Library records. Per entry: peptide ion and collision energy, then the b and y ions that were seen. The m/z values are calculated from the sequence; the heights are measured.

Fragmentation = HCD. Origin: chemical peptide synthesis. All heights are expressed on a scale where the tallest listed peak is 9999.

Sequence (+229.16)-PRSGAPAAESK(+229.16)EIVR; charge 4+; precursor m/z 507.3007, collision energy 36
```
175.119; 6498 (y1)
274.187; 333 (y2)
349.711; 833 (b5++)
387.271; 1166 (y3)
433.756; 666 (b7++)
437.290; 333 (y5++)
443.596; 1666 (y10+++)
469.274; 1166 (b8++)
480.806; 2333 (y6++)
504.296; 2834 (b11+++)
516.314; 167 (y4)
533.796; 1666 (b9++)
545.327; 1500 (y7++)
547.310; 9999 (b12+++)
577.312; 333 (b10++)
580.845; 3501 (y8++)
585.005; 5834 (b13+++)
616.364; 3999 (y9++)
618.028; 6000 (b14+++)
664.890; 3166 (y10++)
820.462; 333 (b12++)
```

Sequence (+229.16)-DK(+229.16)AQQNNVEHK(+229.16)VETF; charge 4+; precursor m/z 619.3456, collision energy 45
```
166.086; 900 (y1)
267.134; 400 (y2)
345.197; 1500 (b1)
351.731; 1700 (b2++)
387.250; 5000 (b3++)
451.279; 7499 (b4++)
515.308; 5000 (b5++)
541.627; 400 (b10+++)
572.330; 7499 (b6++)
609.340; 200 (y8++)
629.351; 9999 (b7++)
678.885; 1999 (b8++)
702.455; 300 (b2)
743.407; 2400 (b9++)
773.492; 400 (b3)
811.936; 200 (b10++)
852.503; 1300 (y5)
901.551; 500 (b4)
989.562; 700 (y6)
990.565; 200 (b11++)
1029.609; 200 (b5)
1118.604; 300 (y7)
```

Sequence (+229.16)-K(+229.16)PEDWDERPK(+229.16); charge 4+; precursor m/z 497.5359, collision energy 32
```
237.168; 300 (y2++)
294.218; 800 (b1++)
315.218; 700 (y3++)
376.276; 200 (y1)
379.740; 9999 (y4++)
407.265; 200 (b3++)
464.779; 1999 (b4++)
473.328; 1300 (y2)
505.605; 600 (b8+++)
530.293; 1100 (y6++)
557.818; 200 (b5++)
587.428; 200 (b1)
587.806; 200 (y7++)
615.332; 9101 (b6++)
679.853; 300 (b7++)
700.854; 1100 (y9++)
```

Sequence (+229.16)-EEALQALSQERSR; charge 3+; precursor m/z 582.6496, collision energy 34
```
175.119; 3513 (y1)
209.630; 8920 (y3++)
262.151; 1892 (y2)
274.151; 540 (y4++)
338.180; 540 (y5++)
359.213; 1892 (b1)
381.696; 1756 (y6++)
418.252; 810 (y3)
438.238; 1351 (y7++)
473.757; 1351 (y8++)
488.255; 2837 (b2)
537.786; 1081 (y9++)
547.295; 540 (y4)
559.292; 9999 (b3)
594.328; 810 (y10++)
629.847; 2297 (y11++)
672.377; 6078 (b4)
675.353; 405 (y5)
694.368; 2027 (y12++)
742.899; 1081 (b11++)
762.385; 1487 (y6)
786.415; 1756 (b12++)
800.435; 2568 (b5)
871.472; 3108 (b6)
875.469; 405 (y7)
946.506; 405 (y8)
984.556; 405 (b7)
1071.588; 135 (b8)
1074.565; 135 (y9)
1328.690; 270 (b10)
```

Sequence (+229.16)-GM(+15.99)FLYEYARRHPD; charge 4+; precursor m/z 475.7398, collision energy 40
```
134.045; 200 (y1)
231.098; 5600 (y2)
287.192; 5800 (b1)
368.156; 600 (y3)
376.202; 300 (y6++)
434.227; 9999 (b2)
457.733; 2500 (y7++)
522.255; 2199 (y8++)
524.258; 400 (y4)
581.295; 5898 (b3)
603.786; 8500 (y9++)
660.328; 1400 (y10++)
694.380; 400 (b4)
733.862; 300 (y11++)
```

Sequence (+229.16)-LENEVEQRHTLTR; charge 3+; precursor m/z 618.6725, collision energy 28
```
175.119; 9999 (y1)
276.167; 900 (y2)
314.182; 800 (y5++)
343.254; 1800 (b1)
389.251; 1000 (y3)
392.233; 500 (y6++)
456.262; 9198 (y7++)
472.297; 2800 (b2)
490.298; 2400 (y4)
520.783; 300 (y8++)
570.318; 3899 (y9++)
586.340; 4499 (b3)
614.330; 2600 (b8++)
627.357; 5497 (y5)
634.839; 600 (y10++)
682.860; 900 (b9++)
691.860; 2700 (y11++)
715.382; 7997 (b4)
733.383; 1400 (b10++)
756.382; 1999 (y12++)
789.925; 1400 (b11++)
814.451; 3000 (b5)
840.449; 4099 (b12++)
911.517; 600 (y7)
943.493; 3999 (b6)
```

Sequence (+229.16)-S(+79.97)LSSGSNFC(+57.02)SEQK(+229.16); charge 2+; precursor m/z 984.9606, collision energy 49
```
376.276; 9999 (y1)
397.169; 3798 (b1)
504.334; 3501 (y2)
633.377; 1100 (y3)
720.409; 1899 (y4)
```